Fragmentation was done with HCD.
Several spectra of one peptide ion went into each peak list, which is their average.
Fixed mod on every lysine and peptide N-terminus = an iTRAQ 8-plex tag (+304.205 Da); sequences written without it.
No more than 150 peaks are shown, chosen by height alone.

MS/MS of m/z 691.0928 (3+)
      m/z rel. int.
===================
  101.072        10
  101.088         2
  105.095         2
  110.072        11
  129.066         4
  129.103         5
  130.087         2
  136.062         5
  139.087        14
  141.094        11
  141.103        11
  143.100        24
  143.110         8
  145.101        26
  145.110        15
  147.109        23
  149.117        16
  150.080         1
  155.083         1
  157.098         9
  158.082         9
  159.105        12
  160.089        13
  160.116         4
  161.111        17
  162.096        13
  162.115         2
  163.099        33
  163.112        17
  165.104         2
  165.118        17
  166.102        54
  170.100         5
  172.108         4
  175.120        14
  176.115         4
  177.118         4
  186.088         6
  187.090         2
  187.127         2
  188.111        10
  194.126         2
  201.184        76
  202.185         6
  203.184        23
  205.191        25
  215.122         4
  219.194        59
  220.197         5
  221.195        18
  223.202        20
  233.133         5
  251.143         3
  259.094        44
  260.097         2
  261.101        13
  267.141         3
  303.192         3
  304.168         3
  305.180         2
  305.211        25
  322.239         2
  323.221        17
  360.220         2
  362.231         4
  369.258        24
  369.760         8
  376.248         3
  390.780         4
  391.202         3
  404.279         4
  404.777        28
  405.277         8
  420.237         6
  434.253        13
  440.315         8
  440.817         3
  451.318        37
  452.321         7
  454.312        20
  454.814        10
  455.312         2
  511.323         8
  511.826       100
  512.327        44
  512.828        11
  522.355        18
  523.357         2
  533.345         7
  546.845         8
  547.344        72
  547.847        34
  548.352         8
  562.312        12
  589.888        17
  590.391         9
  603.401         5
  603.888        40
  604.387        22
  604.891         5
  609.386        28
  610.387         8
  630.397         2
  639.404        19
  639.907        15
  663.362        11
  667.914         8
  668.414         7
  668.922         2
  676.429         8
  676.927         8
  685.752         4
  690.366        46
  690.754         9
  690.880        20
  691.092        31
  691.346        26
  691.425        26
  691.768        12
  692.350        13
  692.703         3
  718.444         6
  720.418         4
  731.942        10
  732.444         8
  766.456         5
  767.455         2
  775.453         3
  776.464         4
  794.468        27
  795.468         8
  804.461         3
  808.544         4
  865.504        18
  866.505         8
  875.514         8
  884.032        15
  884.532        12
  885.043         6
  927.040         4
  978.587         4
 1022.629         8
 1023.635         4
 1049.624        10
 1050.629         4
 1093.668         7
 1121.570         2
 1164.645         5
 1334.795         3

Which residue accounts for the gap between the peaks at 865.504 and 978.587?
That is a gap of 113.083, so it matches leucine or isoleucine (L/I) (residue mass 113.084).

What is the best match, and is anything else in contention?
1) KAVDALAGQSAK	99%

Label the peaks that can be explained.
mz,ion
451.318,y1
522.355,y2
609.386,y3
794.468,y5
865.504,y6
978.587,y7
1049.624,y8
1164.645,y9
369.258,b1²⁺
808.544,b2
404.777,b2²⁺
454.312,b3²⁺
1022.629,b4
511.826,b4²⁺
1093.668,b5
547.344,b5²⁺
603.888,b6²⁺
639.404,b7²⁺
667.914,b8²⁺
731.942,b9²⁺
775.453,b10²⁺
720.418,y4-NH3
360.220,y4-H2O²⁺
776.464,y5-H2O
630.397,b7-H2O²⁺
766.456,b10-H2O²⁺
691.092,prec³⁺
101.072,Imm-Q
305.211,intact tag
369.760,b1²⁺ iso1
405.277,b2²⁺ iso1
452.321,y1 iso1
454.814,b3²⁺ iso1
455.312,b3²⁺ iso2
512.327,b4²⁺ iso1
512.828,b4²⁺ iso2
523.357,y2 iso1
547.847,b5²⁺ iso1
548.352,b5²⁺ iso2
604.387,b6²⁺ iso1
604.891,b6²⁺ iso2
610.387,y3 iso1
639.907,b7²⁺ iso1
668.414,b8²⁺ iso1
668.922,b8²⁺ iso2
691.425,prec³⁺ iso1
691.768,prec³⁺ iso2
732.444,b9²⁺ iso1
795.468,y5 iso1
866.505,y6 iso1
1023.635,b4 iso1
1050.629,y8 iso1

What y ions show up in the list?
y1, y2, y3, y5, y6, y7, y8 and y9.